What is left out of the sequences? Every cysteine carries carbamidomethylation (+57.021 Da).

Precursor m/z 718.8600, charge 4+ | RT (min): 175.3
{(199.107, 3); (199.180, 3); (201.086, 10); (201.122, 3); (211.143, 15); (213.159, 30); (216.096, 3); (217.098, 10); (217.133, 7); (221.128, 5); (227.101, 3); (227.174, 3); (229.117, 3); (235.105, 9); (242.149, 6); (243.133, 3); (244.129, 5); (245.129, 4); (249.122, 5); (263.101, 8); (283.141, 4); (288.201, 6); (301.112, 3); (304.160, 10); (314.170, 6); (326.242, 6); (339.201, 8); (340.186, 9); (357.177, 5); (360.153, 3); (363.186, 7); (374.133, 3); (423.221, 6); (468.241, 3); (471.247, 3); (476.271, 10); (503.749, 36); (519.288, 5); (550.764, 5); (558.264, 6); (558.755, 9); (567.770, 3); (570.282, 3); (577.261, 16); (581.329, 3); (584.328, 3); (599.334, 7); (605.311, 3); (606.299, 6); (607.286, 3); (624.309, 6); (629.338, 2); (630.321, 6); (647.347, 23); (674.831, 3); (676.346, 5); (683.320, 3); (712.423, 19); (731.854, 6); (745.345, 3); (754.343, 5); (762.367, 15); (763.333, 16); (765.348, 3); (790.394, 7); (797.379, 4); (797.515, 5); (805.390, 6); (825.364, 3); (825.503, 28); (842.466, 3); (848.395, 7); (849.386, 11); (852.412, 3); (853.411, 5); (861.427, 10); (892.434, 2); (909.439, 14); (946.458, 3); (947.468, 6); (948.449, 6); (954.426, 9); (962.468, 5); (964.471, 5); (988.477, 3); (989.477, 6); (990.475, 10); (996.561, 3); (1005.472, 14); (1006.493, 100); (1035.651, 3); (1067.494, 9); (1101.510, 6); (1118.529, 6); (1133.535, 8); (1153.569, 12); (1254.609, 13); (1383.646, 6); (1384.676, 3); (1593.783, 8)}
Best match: VILAEFDYKAEPLETFPFDQSKER
Chance of being right: 90%
Next best: none
Chemical formula: C133H198N30O41
Share of listed intensity explained: 40%
Bond coverage: 12 of 23
Source protein: Sulfide:quinone oxidoreductase, mitochondrial (SQOR, Q9Y6N5)
Neutral mass: 2871.411 Da
Fragment annotation:
b_2 213.159
y_2 304.160
internal LAE 314.170
b_3 326.242
internal EPL 340.186
internal PFD 360.153
y_8²⁺ 503.749
y_4 519.288
y_5-H2O 629.338
y_5-NH3 630.321
y_5 647.347
y_11-H2O²⁺ 683.320
y_6-NH3 745.345
y_6 762.367
y_14-NH3²⁺ 853.411
y_7 909.439
y_8-H2O 988.477
y_8 1006.493
y_9 1153.569
y_10 1254.609
y_11 1383.646
y_13 1593.783

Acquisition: The biological material was derived from Homo sapiens. Experimental condition: material: colon mucosa biopsy (sigmoid); clinical group: ulcerative colitis (non-inflamed tissue); method: nanoLC C18, Q Exactive Plus, positive DDA, label-free. Peptides were produced with trypsin as the protease. For these spectra the fragmentation method was HCD.